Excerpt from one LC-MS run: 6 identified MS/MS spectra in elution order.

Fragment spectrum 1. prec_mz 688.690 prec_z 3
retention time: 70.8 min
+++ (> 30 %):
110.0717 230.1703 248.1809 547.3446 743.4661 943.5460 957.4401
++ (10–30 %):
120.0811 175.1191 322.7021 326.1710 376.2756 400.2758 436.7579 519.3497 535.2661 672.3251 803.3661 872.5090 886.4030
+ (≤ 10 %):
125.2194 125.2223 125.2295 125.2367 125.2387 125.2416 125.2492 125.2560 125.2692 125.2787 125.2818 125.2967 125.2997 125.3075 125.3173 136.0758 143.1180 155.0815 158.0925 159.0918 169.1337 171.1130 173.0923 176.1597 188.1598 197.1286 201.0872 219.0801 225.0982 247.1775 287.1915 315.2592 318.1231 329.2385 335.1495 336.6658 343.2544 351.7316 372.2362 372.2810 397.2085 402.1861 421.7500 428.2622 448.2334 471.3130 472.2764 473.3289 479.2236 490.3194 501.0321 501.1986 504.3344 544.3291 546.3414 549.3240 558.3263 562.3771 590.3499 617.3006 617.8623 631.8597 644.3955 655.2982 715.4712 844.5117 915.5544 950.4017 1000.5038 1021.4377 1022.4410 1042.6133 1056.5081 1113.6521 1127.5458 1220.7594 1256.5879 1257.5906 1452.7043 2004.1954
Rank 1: (tmt)-GLFPVEAVAM(ox)MHSIC(cam)R as its M+1 isotope (very high, 99%)
Chemical formula: C87[13C]4H148N23[15N]O24S3 | Residues the ladder does not order: none
Interpreted peaks:
| m/z | ion |
|---|---|
| 110.0717 | Imm-H |
| 120.0811 | Imm-F |
| 143.1180 | internal AV-CO |
| 158.0925 | y1-NH3 |
| 169.1337 | internal PV-CO |
| 171.1130 | internal AV |
| 173.0923 | internal EA-CO |
| 175.1191 | y1 |
| 197.1286 | internal PV |
| 201.0872 | internal EA |
| 219.0801 | internal AM(ox) |
| 225.0982 | internal HS |
| 230.1703 | intact tag |
| 287.1915 | b1 |
| 318.1231 | y2-NH3 |
| 326.1710 | internal PVE |
| 335.1495 | y2 |
| 336.6658 | y5^2 |
| 372.2810 | a2 |
| 397.2085 | internal PVEA |
| 400.2758 | b2 |
| 402.1861 | y6^2 |
| 448.2334 | y3 |
| 519.3497 | a3 |
| 535.2661 | y4 |
| 547.3446 | b3 |
| 644.3955 | b4 |
| 655.2982 | y5-NH3 |
| 672.3251 | y5 |
| 715.4712 | a5 |
| 743.4661 | b5 |
| 803.3661 | y6 |
| 844.5117 | a6 |
| 872.5090 | b6 |
| 886.4030 | y7-CH4SO |
| 915.5544 | a7 |
| 943.5460 | b7 |
| 950.4017 | y7 |
| 957.4401 | y8-CH4SO |
| 1021.4377 | y8 |
| 1022.4410 | y8 iso1 |
| 1042.6133 | b8 |
| 1056.5081 | y9-CH4SO |
| 1113.6521 | b9 |
| 1127.5458 | y10-CH4SO |
| 1256.5879 | y11-CH4SO |
| 1257.5906 | y11-CH4SO iso1 |
| 1452.7043 | y13-CH4SO |

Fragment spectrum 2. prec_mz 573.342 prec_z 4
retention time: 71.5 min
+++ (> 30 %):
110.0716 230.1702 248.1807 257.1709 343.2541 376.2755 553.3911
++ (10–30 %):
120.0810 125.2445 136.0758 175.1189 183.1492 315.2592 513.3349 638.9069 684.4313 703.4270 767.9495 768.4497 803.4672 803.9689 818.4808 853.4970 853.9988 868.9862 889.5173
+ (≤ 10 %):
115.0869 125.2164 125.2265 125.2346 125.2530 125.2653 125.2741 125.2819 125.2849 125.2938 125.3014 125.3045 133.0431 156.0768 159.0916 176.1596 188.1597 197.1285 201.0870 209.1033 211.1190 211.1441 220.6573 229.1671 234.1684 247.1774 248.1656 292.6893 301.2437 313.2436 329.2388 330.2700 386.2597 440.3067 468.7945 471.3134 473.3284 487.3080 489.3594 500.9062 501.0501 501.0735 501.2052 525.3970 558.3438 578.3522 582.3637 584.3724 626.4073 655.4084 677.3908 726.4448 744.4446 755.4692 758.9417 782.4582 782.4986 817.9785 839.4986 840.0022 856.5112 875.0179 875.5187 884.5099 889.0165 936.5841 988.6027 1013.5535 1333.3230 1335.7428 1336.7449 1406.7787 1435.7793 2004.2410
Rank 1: (tmt)-LPLMAEEIARPLAAAHK(tmt) as its M+1 isotope (very high, 99%)
Chemical formula: C98[13C]8H179N25[15N]2O26S | Residues the ladder does not order: A9-R10, P11-L12
Interpreted peaks:
| m/z | ion |
|---|---|
| 110.0716 | Imm-H |
| 183.1492 | internal PL-CO |
| 201.0870 | internal AE |
| 209.1033 | internal AH |
| 211.1441 | internal PL |
| 230.1702 | intact tag |
| 257.1709 | y2^2 |
| 292.6893 | y3^2 |
| 315.2592 | a1 |
| 343.2541 | b1 |
| 376.2755 | y1 |
| 440.3067 | b2 |
| 468.7945 | y7^2 |
| 513.3349 | y2 |
| 525.3970 | a3 |
| 553.3911 | b3 |
| 582.3637 | y9^2 |
| 584.3724 | y3 |
| 638.9069 | y10^2 |
| 655.4084 | y4 |
| 677.3908 | b10^2 |
| 684.4313 | b4 |
| 703.4270 | y11^2 |
| 726.4448 | y5 |
| 755.4692 | b5 |
| 758.9417 | y12-H2O^2 |
| 767.9495 | y12^2 |
| 768.4497 | y12^2 iso1 |
| 782.4582 | b12^2 |
| 803.4672 | y13^2 |
| 803.9689 | y13^2 iso1 |
| 817.9785 | b13^2 |
| 818.4808 | b13^2 iso1 |
| 853.4970 | b14^2 |
| 853.9988 | b14^2 iso1 |
| 856.5112 | a6 |
| 868.9862 | y14^2 |
| 884.5099 | b6 |
| 889.0165 | b15^2 |
| 889.5173 | b15^2 iso1 |
| 936.5841 | y7 |
| 1013.5535 | b7 |
| 1336.7449 | b10-NH3 |

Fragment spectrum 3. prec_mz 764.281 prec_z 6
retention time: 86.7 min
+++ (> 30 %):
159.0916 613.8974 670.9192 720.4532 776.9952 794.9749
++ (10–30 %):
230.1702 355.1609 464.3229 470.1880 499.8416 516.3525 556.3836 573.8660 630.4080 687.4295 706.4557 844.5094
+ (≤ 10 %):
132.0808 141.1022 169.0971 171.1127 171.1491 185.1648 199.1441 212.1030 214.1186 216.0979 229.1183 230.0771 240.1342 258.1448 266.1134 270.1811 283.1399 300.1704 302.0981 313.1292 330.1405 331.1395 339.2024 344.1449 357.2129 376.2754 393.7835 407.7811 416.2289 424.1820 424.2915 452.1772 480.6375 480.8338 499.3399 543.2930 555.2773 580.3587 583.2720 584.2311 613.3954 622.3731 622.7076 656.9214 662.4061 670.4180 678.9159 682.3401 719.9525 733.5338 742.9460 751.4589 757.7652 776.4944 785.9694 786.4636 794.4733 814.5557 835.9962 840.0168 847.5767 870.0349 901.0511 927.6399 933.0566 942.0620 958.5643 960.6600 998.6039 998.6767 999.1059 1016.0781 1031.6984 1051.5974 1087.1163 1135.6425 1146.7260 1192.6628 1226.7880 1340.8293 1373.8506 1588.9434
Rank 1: (tmt)-K(tmt)GGIIAIDNVLWSGLVVNPAADDLVSQNLDALNK(tmt)K(tmt) as its M+3 isotope (high, 95%)
Chemical formula: C195[13C]16H350N48[15N]4O59 | Residues the ladder does not order: K1-I4, S13-G14
Interpreted peaks:
| m/z | ion |
|---|---|
| 141.1022 | internal PA-CO |
| 159.0916 | Imm-W |
| 169.0971 | internal PA |
| 171.1127 | internal GI |
| 171.1491 | internal VV-CO |
| 199.1441 | internal VV |
| 212.1030 | internal NP |
| 214.1186 | internal NV |
| 216.0979 | internal SQ |
| 229.1183 | internal ID |
| 230.0771 | internal DN |
| 230.1702 | intact tag |
| 240.1342 | internal PAA |
| 258.1448 | internal SGL |
| 270.1811 | internal GLV |
| 283.1399 | internal NPA |
| 300.1704 | internal LW |
| 302.0981 | internal ADD |
| 313.1292 | internal WSG-H2O |
| 330.1405 | internal SQN |
| 331.1395 | internal WSG |
| 344.1449 | internal DDL |
| 355.1609 | internal PAAD |
| 357.2129 | internal SGLV |
| 376.2754 | y1 |
| 407.7811 | b4^2 |
| 424.2915 | y3^2 |
| 464.3229 | b5^2 |
| 470.1880 | internal PAADD |
| 480.8338 | y4^2 |
| 499.8416 | b6^2 |
| 516.3525 | y5^2 |
| 556.3836 | b7^2 |
| 573.8660 | y6^2 |
| 583.2720 | internal PAADDL |
| 613.8974 | b8^2 |
| 630.4080 | y7^2 |
| 662.4061 | b9-NH3^2 |
| 670.9192 | b9^2 |
| 678.9159 | y8-NH3^2 |
| 687.4295 | y8^2 |
| 720.4532 | b10^2 |
| 733.5338 | y2 |
| 742.9460 | y9-NH3^2 |
| 751.4589 | y9^2 |
| 776.9952 | b11^2 |
| 785.9694 | y10-H2O^2 |
| 786.4636 | y10-NH3^2 |
| 794.9749 | y10^2 |
| 814.5557 | b4 |
| 835.9962 | y11-NH3^2 |
| 844.5094 | y11^2 |
| 847.5767 | y3 |
| 870.0349 | b12^2 |
| 901.0511 | y12^2 |
| 927.6399 | b5 |
| 933.0566 | b14-H2O^2 |
| 942.0620 | b14^2 |
| 958.5643 | y13^2 |
| 960.6600 | y4 |
| 998.6039 | b15^2 |
| 998.6767 | b6 |
| 999.1059 | b15^2 iso1 |
| 1016.0781 | y14^2 |
| 1031.6984 | y5 |
| 1051.5974 | y15^2 |
| 1087.1163 | y16^2 |
| 1135.6425 | y17^2 |
| 1146.7260 | y6 |
| 1192.6628 | y18^2 |
| 1226.7880 | b8 |
| 1340.8293 | b9 |
| 1373.8506 | y8 |
| 1588.9434 | y10 |

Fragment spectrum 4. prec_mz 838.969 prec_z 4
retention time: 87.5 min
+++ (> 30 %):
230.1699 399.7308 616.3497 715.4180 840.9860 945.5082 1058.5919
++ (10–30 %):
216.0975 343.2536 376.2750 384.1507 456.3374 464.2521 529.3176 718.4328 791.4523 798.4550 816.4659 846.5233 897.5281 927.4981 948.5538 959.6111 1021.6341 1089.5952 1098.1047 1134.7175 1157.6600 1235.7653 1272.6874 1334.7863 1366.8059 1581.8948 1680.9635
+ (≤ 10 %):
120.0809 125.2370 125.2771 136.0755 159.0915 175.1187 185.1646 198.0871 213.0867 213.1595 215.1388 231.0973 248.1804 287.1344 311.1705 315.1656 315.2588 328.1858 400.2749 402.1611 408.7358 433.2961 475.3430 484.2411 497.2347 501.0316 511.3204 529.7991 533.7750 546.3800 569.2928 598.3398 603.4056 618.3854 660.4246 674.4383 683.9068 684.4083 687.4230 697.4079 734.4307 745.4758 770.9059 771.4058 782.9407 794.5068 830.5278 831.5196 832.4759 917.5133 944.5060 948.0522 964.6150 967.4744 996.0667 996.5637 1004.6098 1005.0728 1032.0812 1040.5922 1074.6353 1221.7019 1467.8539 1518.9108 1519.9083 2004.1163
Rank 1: (tmt)-GIESVTELVDANTIVNTMTLGGIVYK(tmt)R as its M+1 isotope (very high, 98%)
Chemical formula: C142[13C]8H253N35[15N]2O46S | Residues the ladder does not order: G1-I2, G22-I23, V24-K26
Interpreted peaks:
| m/z | ion |
|---|---|
| 136.0755 | Imm-Y |
| 175.1187 | y1 |
| 185.1646 | internal LV-CO |
| 198.0871 | internal NT-H2O |
| 213.0867 | internal TE-H2O |
| 213.1595 | internal LV |
| 215.1388 | internal TI |
| 216.0975 | internal NT |
| 230.1699 | intact tag |
| 231.0973 | internal TE |
| 287.1344 | internal ANT |
| 315.1656 | internal VNT |
| 328.1858 | internal LVD |
| 400.2749 | b2 |
| 402.1611 | internal DANT |
| 511.3204 | y7^2 |
| 529.3176 | b3 |
| 598.3398 | b4-H2O |
| 616.3497 | b4 |
| 618.3854 | y9^2 |
| 683.9068 | y10^2 |
| 684.4083 | y10^2 iso1 |
| 687.4230 | a5 |
| 697.4079 | b5-H2O |
| 715.4180 | b5 |
| 734.4307 | y11^2 |
| 782.9407 | y12-NH3^2 |
| 791.4523 | y12^2 |
| 794.5068 | y4 |
| 798.4550 | b6-H2O |
| 816.4659 | b6 |
| 832.4759 | y13-NH3^2 |
| 840.9860 | y13^2 |
| 897.5281 | y14^2 |
| 917.5133 | a7 |
| 927.4981 | b7-H2O |
| 945.5082 | b7 |
| 948.0522 | y15^2 |
| 948.5538 | y15^2 iso1 |
| 964.6150 | y6 |
| 996.0667 | y16-H2O^2 |
| 996.5637 | y16-NH3^2 |
| 1004.6098 | y7-NH3 |
| 1005.0728 | y16^2 |
| 1021.6341 | y7 |
| 1032.0812 | y17-NH3^2 |
| 1040.5922 | y17^2 |
| 1058.5919 | b8 |
| 1089.5952 | y18-NH3^2 |
| 1098.1047 | y18^2 |
| 1134.7175 | y8 |
| 1157.6600 | b9 |
| 1235.7653 | y9 |
| 1272.6874 | b10 |
| 1366.8059 | y10 |
| 1467.8539 | y11 |
| 1581.8948 | y12 |
| 1680.9635 | y13 |

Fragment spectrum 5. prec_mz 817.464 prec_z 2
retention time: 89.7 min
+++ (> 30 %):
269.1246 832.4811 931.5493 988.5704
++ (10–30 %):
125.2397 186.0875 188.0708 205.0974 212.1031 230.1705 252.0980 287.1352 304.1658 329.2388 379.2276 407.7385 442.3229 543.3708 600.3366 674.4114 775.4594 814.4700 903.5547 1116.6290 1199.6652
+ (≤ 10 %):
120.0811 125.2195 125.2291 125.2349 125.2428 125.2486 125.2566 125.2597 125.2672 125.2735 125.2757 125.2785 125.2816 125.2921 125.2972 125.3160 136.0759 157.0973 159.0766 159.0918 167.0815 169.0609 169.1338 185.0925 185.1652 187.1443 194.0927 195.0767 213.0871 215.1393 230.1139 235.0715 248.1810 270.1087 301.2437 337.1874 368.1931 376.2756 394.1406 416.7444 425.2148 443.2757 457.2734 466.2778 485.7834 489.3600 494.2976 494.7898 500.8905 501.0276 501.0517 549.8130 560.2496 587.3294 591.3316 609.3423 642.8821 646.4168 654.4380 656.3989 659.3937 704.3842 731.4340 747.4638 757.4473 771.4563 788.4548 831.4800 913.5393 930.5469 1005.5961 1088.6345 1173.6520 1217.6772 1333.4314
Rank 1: (tmt)-VLTMTGVGQTLVW (very high, 99%)
Chemical formula: C72[13C]4H125N16[15N]O20S | Cleavage: one end was not made by the enzyme | Residues the ladder does not order: none
Interpreted peaks:
| m/z | ion |
|---|---|
| 157.0973 | internal GV |
| 159.0766 | internal TG |
| 159.0918 | Imm-W |
| 186.0875 | internal GQ |
| 187.1443 | internal LT-CO |
| 205.0974 | y1 |
| 212.1031 | internal QT-H2O |
| 215.1393 | internal LT |
| 230.1139 | internal QT |
| 230.1705 | intact tag |
| 269.1246 | internal GQT-H2O |
| 287.1352 | internal GQT |
| 301.2437 | a1 |
| 304.1658 | y2 |
| 329.2388 | b1 |
| 442.3229 | b2 |
| 543.3708 | b3 |
| 646.4168 | a4 |
| 656.3989 | b4-H2O |
| 674.4114 | b4 |
| 747.4638 | a5 |
| 757.4473 | b5-H2O |
| 775.4594 | b5 |
| 814.4700 | b6-H2O |
| 832.4811 | b6 |
| 903.5547 | a7 |
| 913.5393 | b7-H2O |
| 931.5493 | b7 |
| 988.5704 | b8 |
| 1088.6345 | a9 |
| 1116.6290 | b9 |
| 1199.6652 | b10-H2O |
| 1217.6772 | b10 |

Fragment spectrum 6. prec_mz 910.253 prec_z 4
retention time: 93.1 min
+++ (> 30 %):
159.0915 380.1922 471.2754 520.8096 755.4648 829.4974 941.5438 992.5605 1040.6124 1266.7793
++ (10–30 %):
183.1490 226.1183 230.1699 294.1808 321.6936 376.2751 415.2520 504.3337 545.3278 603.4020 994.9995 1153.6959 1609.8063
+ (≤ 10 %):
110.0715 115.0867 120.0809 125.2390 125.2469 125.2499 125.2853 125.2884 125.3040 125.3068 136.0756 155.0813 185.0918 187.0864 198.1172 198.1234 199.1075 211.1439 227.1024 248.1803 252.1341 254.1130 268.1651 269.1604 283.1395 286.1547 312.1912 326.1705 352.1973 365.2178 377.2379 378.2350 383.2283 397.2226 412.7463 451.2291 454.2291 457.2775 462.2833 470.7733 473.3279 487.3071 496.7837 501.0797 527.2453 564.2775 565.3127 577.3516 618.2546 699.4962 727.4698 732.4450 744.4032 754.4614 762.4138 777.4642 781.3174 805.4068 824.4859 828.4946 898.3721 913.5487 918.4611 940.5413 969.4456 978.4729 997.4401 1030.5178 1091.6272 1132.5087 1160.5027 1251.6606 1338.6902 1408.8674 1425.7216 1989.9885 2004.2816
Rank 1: (tmt)-FPAPLWVLLPITAPGPQPSSSC(cam)VYPEVQK(tmt) as its M+1 isotope (very high, 99%)
Chemical formula: C166[13C]8H268N36[15N]2O44S | Residues the ladder does not order: P2-A3, P4-L5, P10-T12, P14-Q17, P18-S19
Interpreted peaks:
| m/z | ion |
|---|---|
| 120.0809 | Imm-F |
| 136.0756 | Imm-Y |
| 155.0813 | internal PG |
| 159.0915 | Imm-W |
| 183.1490 | internal PL-CO |
| 185.0918 | internal PS |
| 198.1234 | internal PQ-CO |
| 199.1075 | internal PE-CO |
| 211.1439 | internal PL |
| 226.1183 | internal PQ |
| 227.1024 | internal PE |
| 230.1699 | intact tag |
| 252.1341 | internal PGP |
| 283.1395 | internal GPQ |
| 286.1547 | internal WV |
| 294.1808 | internal PIT-H2O |
| 312.1912 | internal PIT |
| 326.1705 | internal PEV |
| 376.2751 | y1 |
| 377.2379 | b1 |
| 380.1922 | internal PGPQ |
| 383.2283 | internal PITA |
| 397.2226 | internal PLW |
| 415.2520 | y5^2 |
| 454.2291 | internal PEVQ |
| 487.3071 | y2-NH3 |
| 496.7837 | y6^2 |
| 504.3337 | y2 |
| 545.3278 | b3 |
| 564.2775 | internal PGPQPS |
| 565.3127 | internal PAPLW |
| 603.4020 | y3 |
| 618.2546 | internal PSSSC(cam)V |
| 727.4698 | a5 |
| 732.4450 | y4 |
| 755.4648 | b5 |
| 805.4068 | y12^2 |
| 829.4974 | y5 |
| 913.5487 | a6 |
| 941.5438 | b6 |
| 992.5605 | y6 |
| 994.9995 | y16^2 |
| 1030.5178 | y17^2 |
| 1040.6124 | b7 |
| 1091.6272 | y7 |
| 1153.6959 | b8 |
| 1251.6606 | y8 |
| 1266.7793 | b9 |
| 1338.6902 | y9 |
| 1425.7216 | y10 |
| 1609.8063 | y12 |

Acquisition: Species of origin: Gadus morhua. Experimental condition: material: liver. The digesting enzyme was trypsin. Acquired on Q Exactive with HCD.